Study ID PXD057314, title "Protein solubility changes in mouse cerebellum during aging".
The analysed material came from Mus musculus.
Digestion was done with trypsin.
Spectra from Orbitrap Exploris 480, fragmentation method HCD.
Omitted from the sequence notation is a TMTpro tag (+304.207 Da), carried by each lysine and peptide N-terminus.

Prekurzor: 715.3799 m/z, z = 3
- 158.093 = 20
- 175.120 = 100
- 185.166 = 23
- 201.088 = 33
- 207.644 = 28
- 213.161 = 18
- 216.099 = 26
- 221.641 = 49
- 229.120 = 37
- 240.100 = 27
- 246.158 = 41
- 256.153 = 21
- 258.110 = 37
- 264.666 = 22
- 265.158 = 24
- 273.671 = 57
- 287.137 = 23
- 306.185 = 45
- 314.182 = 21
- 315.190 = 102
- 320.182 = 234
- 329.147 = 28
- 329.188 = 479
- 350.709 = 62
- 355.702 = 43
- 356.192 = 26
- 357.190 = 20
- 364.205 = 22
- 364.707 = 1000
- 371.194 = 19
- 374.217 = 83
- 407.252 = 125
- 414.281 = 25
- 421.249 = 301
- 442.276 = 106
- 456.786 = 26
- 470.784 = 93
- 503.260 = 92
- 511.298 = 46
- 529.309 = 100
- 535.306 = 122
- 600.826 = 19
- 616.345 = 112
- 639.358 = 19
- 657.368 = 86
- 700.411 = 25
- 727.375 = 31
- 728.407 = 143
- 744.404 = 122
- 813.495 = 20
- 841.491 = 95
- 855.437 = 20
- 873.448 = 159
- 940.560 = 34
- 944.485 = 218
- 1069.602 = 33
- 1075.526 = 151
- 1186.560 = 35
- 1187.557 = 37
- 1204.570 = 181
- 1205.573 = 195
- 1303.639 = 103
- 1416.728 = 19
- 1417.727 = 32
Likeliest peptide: HSQALVEMAEQLEQAR
Conf.: very high, 99%
Competing matches: n/a
Mass error: +7.6 ppm | Matched intensity: 91% | Bonds covered: 15 of 15 | Source protein: Myosin-14 (Myh14, Q6URW6) | Order not shown by the fragments: none
Assigned peaks: 175.12 y1, 246.16 y2, 374.22 y3, 503.26 y4, 616.35 y5, 744.40 y6, 873.45 y7, 944.49 y8, 1075.53 y9, 1204.57 y10, 1303.64 y11, 1416.73 y12, 442.28 b1, 221.64 b1++, 529.31 b2, 265.16 b2++, 657.37 b3, 329.19 b3++, 728.41 b4, 364.71 b4++, 841.49 b5, 421.25 b5++, 940.56 b6, 470.78 b6++, 1069.60 b7, 535.31 b7++, 600.83 b8++, 158.09 y1-NH3, 357.19 y3-NH3, 727.38 y6-NH3, 855.44 y7-H2O, 1186.56 y10-H2O, 511.30 b2-H2O, 256.15 b2-H2O++, 639.36 b3-H2O, 320.18 b3-H2O++, 355.70 b4-H2O++, 356.19 b4-NH3++, 414.28 a1, 700.41 a4, 813.50 a5, 185.17 internal-LV-CO, 201.09 internal-AE, 213.16 internal-LV, 216.10 internal-SQ, 229.12 internal-VE, 240.10 internal-EQ-H2O, 258.11 internal-EQ, 287.14 internal-SQA, 329.15 internal-AEQ, 371.19 internal-EQL, 1187.56 y10-H2O isotope, 1205.57 y10 isotope, 1417.73 y12 isotope